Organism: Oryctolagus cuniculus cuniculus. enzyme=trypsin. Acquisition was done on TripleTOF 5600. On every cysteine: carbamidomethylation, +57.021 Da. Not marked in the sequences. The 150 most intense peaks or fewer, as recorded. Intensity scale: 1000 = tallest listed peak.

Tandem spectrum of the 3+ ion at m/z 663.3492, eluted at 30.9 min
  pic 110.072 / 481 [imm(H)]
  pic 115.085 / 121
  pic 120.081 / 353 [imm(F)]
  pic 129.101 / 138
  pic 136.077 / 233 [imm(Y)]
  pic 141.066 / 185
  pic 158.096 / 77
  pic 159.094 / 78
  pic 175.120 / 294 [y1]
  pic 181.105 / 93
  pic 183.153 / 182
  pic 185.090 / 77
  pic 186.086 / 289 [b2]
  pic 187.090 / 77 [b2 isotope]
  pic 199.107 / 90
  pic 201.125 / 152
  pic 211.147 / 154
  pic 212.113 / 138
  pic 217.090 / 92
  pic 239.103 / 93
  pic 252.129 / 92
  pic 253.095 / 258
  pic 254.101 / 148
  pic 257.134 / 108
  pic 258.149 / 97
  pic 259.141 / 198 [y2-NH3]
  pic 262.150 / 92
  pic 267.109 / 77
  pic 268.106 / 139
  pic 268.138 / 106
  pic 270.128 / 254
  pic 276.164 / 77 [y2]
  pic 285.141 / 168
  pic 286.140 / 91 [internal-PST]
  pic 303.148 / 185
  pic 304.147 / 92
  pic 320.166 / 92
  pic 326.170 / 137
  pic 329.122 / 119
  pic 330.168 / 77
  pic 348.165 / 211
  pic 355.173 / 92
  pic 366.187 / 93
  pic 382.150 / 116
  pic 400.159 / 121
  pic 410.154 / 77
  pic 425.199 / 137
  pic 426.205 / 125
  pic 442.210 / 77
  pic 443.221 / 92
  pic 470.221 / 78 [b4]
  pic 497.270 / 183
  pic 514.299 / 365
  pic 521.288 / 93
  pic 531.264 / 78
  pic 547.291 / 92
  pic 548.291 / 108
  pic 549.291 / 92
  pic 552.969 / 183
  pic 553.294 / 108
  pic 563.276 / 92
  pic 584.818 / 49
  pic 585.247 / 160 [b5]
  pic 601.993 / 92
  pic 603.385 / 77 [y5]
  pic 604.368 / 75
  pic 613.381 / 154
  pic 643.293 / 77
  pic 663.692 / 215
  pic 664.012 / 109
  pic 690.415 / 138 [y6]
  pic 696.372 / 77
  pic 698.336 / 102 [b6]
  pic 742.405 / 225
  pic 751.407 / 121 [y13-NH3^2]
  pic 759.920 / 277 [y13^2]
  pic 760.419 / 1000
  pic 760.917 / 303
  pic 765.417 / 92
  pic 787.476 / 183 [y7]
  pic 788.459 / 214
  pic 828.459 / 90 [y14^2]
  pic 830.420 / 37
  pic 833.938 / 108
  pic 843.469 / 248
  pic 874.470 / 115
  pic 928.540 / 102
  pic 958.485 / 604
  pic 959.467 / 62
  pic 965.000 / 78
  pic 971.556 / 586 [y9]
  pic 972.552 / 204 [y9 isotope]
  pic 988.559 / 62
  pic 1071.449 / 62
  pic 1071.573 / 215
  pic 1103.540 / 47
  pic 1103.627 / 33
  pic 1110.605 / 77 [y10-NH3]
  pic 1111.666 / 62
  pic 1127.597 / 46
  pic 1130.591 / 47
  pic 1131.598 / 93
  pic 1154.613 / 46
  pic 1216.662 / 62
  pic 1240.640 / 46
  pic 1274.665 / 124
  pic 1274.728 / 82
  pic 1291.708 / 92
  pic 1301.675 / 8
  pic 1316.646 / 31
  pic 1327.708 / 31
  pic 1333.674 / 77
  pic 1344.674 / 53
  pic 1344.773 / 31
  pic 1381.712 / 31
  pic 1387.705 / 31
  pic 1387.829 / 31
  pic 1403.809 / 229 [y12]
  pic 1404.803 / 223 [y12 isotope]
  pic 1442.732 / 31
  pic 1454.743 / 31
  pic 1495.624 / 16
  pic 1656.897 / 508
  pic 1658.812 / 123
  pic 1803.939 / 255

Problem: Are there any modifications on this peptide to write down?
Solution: No, none.

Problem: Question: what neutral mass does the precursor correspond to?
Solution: 1987.026 Da = 3 × (m/z − 1.00728).

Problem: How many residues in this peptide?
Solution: Peptide length = 17 residues.

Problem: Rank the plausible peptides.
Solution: {"ANFHDIYRPSPSTLITR": "very high"}

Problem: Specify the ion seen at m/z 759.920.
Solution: The ion at m/z 759.920 is y13^2, corresponding to the last 13 residues (DIYRPSPSTLITR), charge 2+.

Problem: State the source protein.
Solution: Cellular disintegrin ADAM 6d (ADAM6, G1TIZ8), residues 277 to 293; it is shared, with other genes numbering 1.

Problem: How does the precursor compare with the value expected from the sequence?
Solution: The calculated value is m/z 663.3498, and the resulting error is -0.9 ppm.

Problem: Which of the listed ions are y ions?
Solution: y1, y2, y5, y6, y7, y9, y12, y13 and y14.